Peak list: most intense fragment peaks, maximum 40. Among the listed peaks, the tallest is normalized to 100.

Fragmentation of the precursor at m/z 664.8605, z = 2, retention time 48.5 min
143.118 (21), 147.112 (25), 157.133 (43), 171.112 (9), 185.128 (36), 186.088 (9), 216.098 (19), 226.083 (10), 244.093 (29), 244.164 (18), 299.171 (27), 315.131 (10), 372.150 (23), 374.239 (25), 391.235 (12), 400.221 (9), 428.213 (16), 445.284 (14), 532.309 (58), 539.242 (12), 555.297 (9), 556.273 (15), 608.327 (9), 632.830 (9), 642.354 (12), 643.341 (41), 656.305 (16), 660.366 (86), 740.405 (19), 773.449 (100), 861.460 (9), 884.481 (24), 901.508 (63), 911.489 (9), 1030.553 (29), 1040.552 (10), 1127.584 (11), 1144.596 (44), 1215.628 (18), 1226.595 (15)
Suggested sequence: LANEQIQSAGGLK [99%]
Modified residues: none
Theoretical neutral mass: 1327.7096 Da
Intensity explained: 83%
Backbone bonds with an ion: 9 of 12
Measured neutral mass: 1327.706 Da
Order not fixed by the main ion series: S8-A9, G10-L12
Peak identities: 147.112 is y1+; 374.239 is y4+; 532.309 is y6+; 660.366 is y7+; 773.449 is y8+; 901.508 is y9+; 1030.553 is y10+; 1144.596 is y11+; 1215.628 is y12+; 185.128 is b2+; 299.171 is b3+; 428.213 is b4+; 556.273 is b5+; 642.354 is y7-H2O+; 643.341 is y7-NH3+; 884.481 is y9-NH3+; 539.242 is b5-NH3+; 157.133 is a2+; 400.221 is a4+; 143.118 is GL-CO internal; 171.112 is GL internal; 186.088 is AN internal; 216.098 is QS internal; 226.083 is NE-H2O internal; 244.093 is NE internal; 315.131 is ANE internal; 372.150 is NEQ internal

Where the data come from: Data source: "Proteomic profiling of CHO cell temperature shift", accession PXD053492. organism=Cricetulus griseus. The proteins underwent trypsin digestion. Instrument: Orbitrap Eclipse (fragmentation by HCD).